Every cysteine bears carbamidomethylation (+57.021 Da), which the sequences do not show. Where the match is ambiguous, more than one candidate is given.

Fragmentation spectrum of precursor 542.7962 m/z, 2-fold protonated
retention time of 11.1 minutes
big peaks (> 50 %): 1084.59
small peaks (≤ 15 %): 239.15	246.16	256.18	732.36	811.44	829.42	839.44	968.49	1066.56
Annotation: 246.16 y2 | 732.36 y7 | 829.42 y8 | 256.18 b2 | 839.44 b8 | 968.49 y9-NH3 | 239.15 b2-NH3 | 811.44 a8 | 1084.59 p
Putative IDs: {"VRPGQTAEAR": "90%"}
Modifications: none; Calculated monoisotopic mass: 1083.5785 Da; Precursor error: -0.6 ppm; Share of listed intensity explained: 99%; Bond coverage: 3 of 9; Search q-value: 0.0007; Protein's organism: Caulobacter vibrioides; Observed mass: 1083.578 Da; Residues the ladder does not order: V1-R2, G4-E8, A9-R10

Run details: Sample origin: Caulobacter vibrioides NA1000. Digested with trypsin. The mass spectrometer used for acquisition was timsTOF Pro.